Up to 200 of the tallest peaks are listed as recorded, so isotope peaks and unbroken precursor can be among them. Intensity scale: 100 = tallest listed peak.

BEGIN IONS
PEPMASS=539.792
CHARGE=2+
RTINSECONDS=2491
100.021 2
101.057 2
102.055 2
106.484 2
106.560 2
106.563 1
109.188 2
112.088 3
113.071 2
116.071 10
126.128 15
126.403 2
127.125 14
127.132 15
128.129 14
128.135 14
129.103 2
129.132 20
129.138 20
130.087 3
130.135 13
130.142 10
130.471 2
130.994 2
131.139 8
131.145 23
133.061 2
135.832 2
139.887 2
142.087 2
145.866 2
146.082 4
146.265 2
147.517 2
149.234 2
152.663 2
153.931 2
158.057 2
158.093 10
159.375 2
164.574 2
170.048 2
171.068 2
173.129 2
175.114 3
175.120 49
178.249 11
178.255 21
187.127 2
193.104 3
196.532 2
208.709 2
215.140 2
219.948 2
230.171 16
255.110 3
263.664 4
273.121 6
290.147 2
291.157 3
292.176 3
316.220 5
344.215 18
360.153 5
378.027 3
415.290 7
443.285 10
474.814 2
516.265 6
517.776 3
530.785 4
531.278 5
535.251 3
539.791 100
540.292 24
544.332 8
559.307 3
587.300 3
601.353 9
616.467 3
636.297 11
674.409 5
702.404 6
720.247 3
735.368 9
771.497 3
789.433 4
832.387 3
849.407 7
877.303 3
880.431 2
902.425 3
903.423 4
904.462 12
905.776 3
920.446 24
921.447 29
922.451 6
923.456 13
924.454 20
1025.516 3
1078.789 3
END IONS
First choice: (+229.16)-NVTGTSDR
Match confidence: 99%
Mods: a TMT 6/10/11-plex tag on the N-terminus; Formula: C40[13C]4H76N13[15N]O17; Monoisotopic mass: 1077.5617 Da; Backbone bonds with an ion: 7 of 7; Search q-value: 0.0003; Protein: ABC transporter substrate-binding protein (Dhaf_4553, B8FWQ6); Position in protein: 141-148; Stretches of unproven order: none
Marked peaks:
| m/z | ion |
|---|---|
| 112.088 | imm R-NH3 |
| 126.128 | reporter |
| 127.125 | reporter |
| 127.132 | reporter |
| 128.129 | reporter |
| 128.135 | reporter |
| 129.132 | reporter |
| 129.138 | reporter |
| 130.135 | reporter |
| 130.142 | reporter |
| 131.139 | reporter |
| 131.145 | reporter |
| 158.093 | y1-NH3 |
| 175.120 | y1 |
| 230.171 | cleaved tag |
| 273.121 | y2-NH3 |
| 290.147 | y2 |
| 316.220 | a1 |
| 344.215 | b1 |
| 360.153 | y3-NH3 |
| 415.290 | a2 |
| 443.285 | b2 |
| 530.785 | p-H2O++ |
| 531.278 | p-NH3++ |
| 535.251 | y5 |
| 539.791 | p++ |
| 540.292 | p++ iso1 |
| 544.332 | b3 |
| 601.353 | b4 |
| 636.297 | y6 |
| 674.409 | a5 |
| 702.404 | b5 |
| 735.368 | y7 |
| 789.433 | b6 |
| 904.462 | b7 |

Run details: The sample comes from Desulfitobacterium hafniense DCB-2. The sample: strain: DCB-2; material: cells; extract: OFF-Gel peptide fraction; fraction: 07. Protein digestion was performed with trypsin. Setup: Orbitrap Fusion Lumos, HCD.